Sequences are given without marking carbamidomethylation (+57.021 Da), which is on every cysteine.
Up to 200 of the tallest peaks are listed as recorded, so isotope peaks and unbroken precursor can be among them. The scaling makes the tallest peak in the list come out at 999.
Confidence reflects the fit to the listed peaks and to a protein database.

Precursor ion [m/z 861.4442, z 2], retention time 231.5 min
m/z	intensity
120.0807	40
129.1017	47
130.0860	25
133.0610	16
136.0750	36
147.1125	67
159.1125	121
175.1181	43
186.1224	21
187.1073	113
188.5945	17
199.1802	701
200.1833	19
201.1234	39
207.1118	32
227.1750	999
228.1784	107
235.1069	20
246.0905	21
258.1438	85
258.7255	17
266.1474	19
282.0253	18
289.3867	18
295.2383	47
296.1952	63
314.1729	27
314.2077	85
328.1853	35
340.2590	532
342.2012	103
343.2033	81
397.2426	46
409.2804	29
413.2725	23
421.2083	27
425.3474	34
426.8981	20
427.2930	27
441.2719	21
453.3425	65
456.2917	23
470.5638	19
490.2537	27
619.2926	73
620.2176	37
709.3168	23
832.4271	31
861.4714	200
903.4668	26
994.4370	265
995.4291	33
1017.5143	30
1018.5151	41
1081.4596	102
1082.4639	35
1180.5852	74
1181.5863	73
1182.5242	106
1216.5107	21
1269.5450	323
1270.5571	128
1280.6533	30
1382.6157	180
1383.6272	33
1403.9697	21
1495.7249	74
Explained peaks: y1 +K = 147.11, y4 +DEV = 490.25, y5 +E = 619.29, y8 +PYD = 994.44, y9 +S = 1081.46, y10 +T = 1182.52, y11 +S = 1269.55, y13 +II = 1495.72, b2 +LL = 227.18, b3 +I = 340.26, b4 +I = 453.34, y1-H2O = 129.10, y1-NH3 = 130.09, a2 = 199.18, a4 = 425.35, internal-IS = 201.12, internal-IIS-H2O = 296.20, internal-IIS = 314.21, internal-LIIS = 427.29, internal-PYDED = 620.22, Y immonium = 136.08, a2 iso1 = 200.18, b2 iso1 = 228.18, y9 iso1 = 1082.46, y11 iso1 = 1270.56
Leading candidate: LLIISTSPYDEDEVK (confidence 0.99)
PTMs: none; Molecular formula: C77H124N16O28; Calculated monoisotopic mass: 1720.8771 Da; Matched intensity: 68%; Backbone bonds with an ion: 9 of 14; Precursor neutral mass: 1720.874 Da; Residues the ladder does not order: P8-D10, D12-V14

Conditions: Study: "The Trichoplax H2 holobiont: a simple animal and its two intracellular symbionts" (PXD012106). Biological source: Trichoplax sp. H2. Sample details: material: whole animals. The protease used was trypsin. Spectra were acquired by HCD fragmentation; the instrument was Q Exactive.